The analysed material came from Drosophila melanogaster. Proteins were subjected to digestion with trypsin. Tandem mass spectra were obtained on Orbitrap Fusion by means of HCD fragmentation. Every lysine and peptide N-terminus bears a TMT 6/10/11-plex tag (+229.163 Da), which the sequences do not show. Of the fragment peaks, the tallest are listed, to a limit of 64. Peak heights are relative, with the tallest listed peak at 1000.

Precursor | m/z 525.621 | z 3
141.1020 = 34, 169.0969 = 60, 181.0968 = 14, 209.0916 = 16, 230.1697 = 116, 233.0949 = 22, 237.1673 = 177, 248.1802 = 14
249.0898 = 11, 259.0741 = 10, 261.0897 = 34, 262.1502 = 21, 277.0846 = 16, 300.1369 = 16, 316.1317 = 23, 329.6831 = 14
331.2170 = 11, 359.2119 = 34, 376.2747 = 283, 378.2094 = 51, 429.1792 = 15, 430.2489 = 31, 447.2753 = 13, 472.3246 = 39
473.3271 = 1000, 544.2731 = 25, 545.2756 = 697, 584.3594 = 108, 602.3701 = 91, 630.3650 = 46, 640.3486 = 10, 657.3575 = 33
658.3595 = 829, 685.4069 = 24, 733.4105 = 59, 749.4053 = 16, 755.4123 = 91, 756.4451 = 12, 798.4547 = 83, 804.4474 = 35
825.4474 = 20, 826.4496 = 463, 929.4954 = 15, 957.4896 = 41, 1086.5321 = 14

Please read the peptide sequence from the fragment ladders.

Precursor record: m/z 525.621 | charge 3+ | neutral mass 1573.841 Da.

y ladder (C-terminus first), start = water + proton (19.018):
y1 376.2747: +357.2569 = K(+229.16)
y2 473.3271: +97.0524 = P
y3 602.3701: +129.0430 = E
y4 749.4053: +147.0352 = M(+15.99)
From the end of the y ladder to the whole peptide (MH+): 825.44 = an unresolved gap

Starting from a proton (1.007), the b series reads from the N-terminus:
b1 359.2119: +358.2046 = E with the terminal +229.16
b2 430.2489: +71.0370 = A
b3 545.2756: +115.0267 = D
b4 658.3595: +113.0839 = L/I
b5 755.4123: +97.0528 = P
b6 826.4496: +71.0373 = A

The peptide that matches is EADLPAM[Oxidation]EPK, with a calculated mass of 1573.843 Da. The ladders do not distinguish L from I.

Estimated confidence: 0.99
Assigned peaks: y1 at 376.2747; y2 at 473.3271; y2^2+ at 237.1673; y3 at 602.3701; y4 at 749.4053; b1 at 359.2119; b2 at 430.2489; b3 at 545.2756; b4 at 658.3595; b5 at 755.4123; b6 at 826.4496; y3-H2O at 584.3594; y4-CH4SO at 685.4069; y5-CH4SO at 756.4451; b4-H2O at 640.3486; a1 at 331.2170; a4 at 630.3650; a6 at 798.4547; int. PA-CO at 141.1020; int. PA at 169.0969; int. M[Oxidation]E-CO at 249.0898; int. M[Oxidation]E-H2O at 259.0741; int. M[Oxidation]E at 277.0846; int. PAM[Oxidation] at 316.1317; intact tag at 230.1697